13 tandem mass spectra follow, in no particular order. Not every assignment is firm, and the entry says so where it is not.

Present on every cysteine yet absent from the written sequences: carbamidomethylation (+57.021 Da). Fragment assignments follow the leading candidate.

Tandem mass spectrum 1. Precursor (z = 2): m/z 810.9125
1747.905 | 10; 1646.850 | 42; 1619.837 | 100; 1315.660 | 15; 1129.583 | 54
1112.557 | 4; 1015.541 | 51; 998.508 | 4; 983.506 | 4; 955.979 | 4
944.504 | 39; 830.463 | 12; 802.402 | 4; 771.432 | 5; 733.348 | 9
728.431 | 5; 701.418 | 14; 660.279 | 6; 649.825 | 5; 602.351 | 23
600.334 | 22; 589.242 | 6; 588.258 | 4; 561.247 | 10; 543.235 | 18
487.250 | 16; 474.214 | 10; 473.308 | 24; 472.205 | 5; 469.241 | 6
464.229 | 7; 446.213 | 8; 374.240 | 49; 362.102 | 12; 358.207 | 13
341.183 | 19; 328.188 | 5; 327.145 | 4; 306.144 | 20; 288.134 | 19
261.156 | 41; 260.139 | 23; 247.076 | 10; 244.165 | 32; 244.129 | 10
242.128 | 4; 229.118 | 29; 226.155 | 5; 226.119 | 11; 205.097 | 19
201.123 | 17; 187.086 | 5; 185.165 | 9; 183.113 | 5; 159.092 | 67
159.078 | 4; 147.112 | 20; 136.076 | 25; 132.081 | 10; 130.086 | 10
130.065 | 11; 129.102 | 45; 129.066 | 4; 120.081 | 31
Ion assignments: no assignments
Top candidate: unidentified
Neutral mass: 1619.810 Da

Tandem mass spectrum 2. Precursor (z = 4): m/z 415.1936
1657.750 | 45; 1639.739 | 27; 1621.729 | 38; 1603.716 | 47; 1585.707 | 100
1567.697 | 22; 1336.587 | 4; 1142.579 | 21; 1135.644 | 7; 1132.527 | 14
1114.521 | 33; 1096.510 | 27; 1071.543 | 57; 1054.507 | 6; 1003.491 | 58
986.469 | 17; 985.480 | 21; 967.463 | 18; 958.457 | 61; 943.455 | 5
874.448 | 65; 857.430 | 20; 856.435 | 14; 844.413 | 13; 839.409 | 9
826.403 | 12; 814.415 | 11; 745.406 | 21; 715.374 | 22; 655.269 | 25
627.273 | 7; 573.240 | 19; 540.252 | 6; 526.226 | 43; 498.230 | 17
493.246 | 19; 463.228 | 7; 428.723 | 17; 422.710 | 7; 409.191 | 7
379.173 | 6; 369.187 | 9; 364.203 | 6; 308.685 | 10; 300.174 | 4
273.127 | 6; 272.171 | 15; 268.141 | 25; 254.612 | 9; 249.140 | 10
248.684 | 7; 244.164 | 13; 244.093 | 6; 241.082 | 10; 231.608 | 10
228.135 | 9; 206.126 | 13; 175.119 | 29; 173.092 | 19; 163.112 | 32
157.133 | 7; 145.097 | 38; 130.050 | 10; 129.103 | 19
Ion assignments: no assignments
Top candidate: none found
Neutral mass: 1656.745 Da

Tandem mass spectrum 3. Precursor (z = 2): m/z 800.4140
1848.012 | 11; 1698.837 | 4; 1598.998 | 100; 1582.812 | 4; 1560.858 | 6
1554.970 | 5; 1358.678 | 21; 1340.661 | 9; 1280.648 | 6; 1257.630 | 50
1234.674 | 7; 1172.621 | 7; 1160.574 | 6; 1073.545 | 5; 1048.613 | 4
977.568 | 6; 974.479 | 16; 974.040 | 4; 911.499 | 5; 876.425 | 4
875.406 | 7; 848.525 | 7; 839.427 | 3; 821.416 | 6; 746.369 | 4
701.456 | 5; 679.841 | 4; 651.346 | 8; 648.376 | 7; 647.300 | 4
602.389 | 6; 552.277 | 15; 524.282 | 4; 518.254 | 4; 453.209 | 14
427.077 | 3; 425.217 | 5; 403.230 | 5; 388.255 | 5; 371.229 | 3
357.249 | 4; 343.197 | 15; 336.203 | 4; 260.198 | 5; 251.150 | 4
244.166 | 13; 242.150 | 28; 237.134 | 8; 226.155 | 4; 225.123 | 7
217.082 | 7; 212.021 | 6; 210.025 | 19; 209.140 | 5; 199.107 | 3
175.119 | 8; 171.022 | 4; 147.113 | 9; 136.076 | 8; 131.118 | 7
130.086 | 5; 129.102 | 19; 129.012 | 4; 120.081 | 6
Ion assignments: no assignments
Top candidate: no confident match
Neutral mass: 1598.813 Da

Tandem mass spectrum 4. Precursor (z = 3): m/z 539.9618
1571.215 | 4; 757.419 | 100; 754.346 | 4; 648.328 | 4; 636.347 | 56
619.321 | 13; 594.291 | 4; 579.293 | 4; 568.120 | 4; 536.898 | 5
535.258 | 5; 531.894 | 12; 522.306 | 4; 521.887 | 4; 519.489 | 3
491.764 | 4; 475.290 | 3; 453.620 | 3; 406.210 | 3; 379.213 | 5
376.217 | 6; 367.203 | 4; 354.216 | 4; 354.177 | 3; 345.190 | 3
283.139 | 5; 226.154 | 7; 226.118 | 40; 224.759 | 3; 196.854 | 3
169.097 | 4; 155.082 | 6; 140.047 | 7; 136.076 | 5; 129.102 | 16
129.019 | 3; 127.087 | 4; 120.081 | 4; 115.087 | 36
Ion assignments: no assignments
Top candidate: none found
Neutral mass: 1616.864 Da

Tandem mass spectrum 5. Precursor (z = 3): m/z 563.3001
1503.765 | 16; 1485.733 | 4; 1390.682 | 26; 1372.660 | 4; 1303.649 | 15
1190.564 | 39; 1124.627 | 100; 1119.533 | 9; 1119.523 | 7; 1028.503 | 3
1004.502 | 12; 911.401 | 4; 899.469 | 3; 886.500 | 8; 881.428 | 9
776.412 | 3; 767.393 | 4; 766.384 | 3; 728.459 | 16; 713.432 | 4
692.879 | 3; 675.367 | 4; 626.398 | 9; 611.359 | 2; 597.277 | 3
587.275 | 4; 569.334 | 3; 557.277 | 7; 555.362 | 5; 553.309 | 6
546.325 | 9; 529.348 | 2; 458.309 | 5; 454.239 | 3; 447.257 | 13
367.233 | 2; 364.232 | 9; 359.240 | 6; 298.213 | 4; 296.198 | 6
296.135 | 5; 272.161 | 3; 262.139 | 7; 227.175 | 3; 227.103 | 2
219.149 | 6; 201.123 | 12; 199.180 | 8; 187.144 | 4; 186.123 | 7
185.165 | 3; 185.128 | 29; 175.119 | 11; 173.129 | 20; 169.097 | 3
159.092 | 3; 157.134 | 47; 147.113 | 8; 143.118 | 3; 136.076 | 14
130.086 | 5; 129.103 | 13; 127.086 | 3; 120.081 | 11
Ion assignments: no assignments
Top candidate: no confident match
Neutral mass: 1686.878 Da

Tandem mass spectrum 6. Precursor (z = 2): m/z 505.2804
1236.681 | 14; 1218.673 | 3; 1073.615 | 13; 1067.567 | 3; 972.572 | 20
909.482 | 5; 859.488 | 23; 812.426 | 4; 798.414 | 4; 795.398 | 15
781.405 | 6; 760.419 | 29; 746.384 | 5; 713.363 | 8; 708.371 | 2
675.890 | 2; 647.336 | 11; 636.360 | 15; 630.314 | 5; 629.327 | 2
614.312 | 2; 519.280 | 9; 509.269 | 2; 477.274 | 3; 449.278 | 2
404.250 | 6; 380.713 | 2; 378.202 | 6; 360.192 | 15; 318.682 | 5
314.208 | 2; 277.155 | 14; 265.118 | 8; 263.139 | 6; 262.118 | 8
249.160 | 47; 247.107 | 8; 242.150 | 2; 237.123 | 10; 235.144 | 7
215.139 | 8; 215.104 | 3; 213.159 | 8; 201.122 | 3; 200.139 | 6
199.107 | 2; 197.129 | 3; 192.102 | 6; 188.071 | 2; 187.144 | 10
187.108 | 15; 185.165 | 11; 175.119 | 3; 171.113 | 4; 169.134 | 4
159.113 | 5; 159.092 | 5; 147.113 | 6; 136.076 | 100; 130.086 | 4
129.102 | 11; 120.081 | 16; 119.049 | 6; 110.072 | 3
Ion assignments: no assignments
Top candidate: not identified
Neutral mass: 1008.546 Da

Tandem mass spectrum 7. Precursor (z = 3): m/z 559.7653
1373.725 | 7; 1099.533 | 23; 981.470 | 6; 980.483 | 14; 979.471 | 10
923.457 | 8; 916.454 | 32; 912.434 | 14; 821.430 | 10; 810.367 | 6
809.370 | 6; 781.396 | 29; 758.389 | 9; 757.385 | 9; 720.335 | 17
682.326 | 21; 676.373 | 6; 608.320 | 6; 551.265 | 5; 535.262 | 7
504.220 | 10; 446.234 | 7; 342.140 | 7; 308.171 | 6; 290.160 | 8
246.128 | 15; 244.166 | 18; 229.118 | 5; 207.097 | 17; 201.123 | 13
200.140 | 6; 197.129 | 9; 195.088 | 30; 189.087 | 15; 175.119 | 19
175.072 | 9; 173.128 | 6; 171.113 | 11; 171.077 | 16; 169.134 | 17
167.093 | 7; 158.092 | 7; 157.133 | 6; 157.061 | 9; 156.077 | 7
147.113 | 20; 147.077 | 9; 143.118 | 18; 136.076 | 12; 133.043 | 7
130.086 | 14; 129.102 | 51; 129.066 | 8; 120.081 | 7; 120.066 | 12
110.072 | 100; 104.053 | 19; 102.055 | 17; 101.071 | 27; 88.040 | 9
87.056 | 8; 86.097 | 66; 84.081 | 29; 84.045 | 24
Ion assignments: no assignments
Top candidate: unknown
Neutral mass: 1676.274 Da

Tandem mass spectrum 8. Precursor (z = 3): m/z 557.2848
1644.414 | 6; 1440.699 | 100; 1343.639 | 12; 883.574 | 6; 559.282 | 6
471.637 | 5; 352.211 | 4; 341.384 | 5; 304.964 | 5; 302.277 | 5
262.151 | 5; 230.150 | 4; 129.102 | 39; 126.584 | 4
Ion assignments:
m/z 230.150: b2
m/z 262.151: y2
m/z 559.282: y5
m/z 1343.639: y12
m/z 1440.699: y13
Top candidate: TKPPEETKEAPAESR [90%]
Monoisotopic mass: 1668.8319 Da | Organism: Nematostella vectensis | Neutral mass: 1668.833 Da | Residues whose order the peaks leave open: T1-K2, P4-A10, P11-E13, S14-R15

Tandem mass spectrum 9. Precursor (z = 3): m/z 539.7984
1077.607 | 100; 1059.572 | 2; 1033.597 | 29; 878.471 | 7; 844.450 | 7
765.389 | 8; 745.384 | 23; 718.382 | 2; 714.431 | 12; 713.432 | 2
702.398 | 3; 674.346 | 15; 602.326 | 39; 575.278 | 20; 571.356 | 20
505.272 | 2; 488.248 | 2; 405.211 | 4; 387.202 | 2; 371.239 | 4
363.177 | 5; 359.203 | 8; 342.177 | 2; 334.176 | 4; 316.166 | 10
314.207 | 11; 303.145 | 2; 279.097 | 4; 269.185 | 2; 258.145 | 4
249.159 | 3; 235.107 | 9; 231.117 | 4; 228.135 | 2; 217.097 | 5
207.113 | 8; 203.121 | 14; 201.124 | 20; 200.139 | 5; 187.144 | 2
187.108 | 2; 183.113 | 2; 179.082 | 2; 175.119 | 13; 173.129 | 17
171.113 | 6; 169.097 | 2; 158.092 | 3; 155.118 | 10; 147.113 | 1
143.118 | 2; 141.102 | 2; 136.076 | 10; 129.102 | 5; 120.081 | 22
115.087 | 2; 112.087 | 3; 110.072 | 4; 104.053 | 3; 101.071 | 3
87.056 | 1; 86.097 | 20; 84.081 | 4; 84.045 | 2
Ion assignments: no assignments
Top candidate: not identified
Neutral mass: 1616.373 Da

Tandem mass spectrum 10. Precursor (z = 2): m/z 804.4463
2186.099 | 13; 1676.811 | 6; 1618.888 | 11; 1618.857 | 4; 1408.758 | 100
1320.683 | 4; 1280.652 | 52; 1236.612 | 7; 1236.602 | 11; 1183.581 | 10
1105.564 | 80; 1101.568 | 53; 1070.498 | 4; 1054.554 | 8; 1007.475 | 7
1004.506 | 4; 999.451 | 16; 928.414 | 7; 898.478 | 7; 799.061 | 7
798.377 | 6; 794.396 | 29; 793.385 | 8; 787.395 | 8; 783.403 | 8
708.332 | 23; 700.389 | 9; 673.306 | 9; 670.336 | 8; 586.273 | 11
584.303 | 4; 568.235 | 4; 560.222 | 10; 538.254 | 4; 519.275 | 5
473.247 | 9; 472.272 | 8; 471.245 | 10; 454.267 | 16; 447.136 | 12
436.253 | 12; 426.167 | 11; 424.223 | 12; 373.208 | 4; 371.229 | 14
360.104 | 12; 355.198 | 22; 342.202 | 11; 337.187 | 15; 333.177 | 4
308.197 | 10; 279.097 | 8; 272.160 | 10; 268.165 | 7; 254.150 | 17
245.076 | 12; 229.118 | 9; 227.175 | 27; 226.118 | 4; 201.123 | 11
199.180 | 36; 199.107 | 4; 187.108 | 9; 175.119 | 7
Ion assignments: no assignments
Top candidate: no confident match
Neutral mass: 1606.878 Da

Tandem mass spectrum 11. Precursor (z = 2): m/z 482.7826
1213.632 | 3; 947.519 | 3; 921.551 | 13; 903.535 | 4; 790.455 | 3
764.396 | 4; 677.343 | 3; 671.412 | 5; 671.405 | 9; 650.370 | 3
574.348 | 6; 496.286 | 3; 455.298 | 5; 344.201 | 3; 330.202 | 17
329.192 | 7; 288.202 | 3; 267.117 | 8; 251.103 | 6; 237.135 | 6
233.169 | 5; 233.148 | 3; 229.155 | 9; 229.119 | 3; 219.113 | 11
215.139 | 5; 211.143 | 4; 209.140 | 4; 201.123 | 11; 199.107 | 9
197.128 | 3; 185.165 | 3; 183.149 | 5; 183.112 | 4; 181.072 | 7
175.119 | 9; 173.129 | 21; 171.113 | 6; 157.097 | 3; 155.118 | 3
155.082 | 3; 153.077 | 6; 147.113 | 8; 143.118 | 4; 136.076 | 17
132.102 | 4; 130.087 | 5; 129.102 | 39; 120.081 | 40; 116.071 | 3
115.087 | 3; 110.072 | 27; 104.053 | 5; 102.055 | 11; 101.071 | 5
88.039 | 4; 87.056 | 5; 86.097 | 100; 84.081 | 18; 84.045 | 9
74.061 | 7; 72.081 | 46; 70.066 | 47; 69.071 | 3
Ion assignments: no assignments
Top candidate: not identified
Neutral mass: 963.551 Da

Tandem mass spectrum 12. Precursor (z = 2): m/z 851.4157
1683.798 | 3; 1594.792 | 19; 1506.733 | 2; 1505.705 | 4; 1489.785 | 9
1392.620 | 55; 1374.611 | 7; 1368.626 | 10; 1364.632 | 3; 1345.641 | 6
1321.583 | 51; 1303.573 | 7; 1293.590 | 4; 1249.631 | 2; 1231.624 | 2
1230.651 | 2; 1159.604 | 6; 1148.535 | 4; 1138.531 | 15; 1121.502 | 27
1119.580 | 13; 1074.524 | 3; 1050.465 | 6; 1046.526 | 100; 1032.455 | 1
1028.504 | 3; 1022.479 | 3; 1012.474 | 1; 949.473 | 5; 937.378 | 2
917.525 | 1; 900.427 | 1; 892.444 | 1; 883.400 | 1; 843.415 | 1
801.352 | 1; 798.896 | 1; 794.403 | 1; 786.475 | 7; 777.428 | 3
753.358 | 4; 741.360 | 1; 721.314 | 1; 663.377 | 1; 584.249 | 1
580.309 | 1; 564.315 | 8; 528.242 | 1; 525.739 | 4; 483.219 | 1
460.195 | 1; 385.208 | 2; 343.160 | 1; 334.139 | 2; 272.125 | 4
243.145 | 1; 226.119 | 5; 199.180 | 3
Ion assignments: no assignments
Top candidate: no reliable match
Neutral mass: 1700.817 Da

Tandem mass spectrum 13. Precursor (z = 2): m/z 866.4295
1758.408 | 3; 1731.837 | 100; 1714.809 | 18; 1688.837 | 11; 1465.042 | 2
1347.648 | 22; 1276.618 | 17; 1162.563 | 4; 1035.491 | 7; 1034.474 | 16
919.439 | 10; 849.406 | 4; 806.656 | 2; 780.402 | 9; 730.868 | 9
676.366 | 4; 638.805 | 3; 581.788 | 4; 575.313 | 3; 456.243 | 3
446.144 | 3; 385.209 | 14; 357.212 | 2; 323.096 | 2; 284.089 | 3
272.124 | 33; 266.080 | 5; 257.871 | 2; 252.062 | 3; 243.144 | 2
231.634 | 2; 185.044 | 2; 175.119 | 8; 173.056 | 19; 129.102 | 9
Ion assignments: no assignments
Top candidate: unassigned
Neutral mass: 1730.844 Da

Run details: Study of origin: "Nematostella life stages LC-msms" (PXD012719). In terms of species, the sample is from Nematostella vectensis. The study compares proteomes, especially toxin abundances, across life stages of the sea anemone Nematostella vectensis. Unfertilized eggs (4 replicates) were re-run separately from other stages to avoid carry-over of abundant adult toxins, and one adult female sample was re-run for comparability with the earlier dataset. Digestion enzyme: trypsin. The peptides were measured on Q Exactive. The software merged each recognised isotope cluster into one peak at charge 1.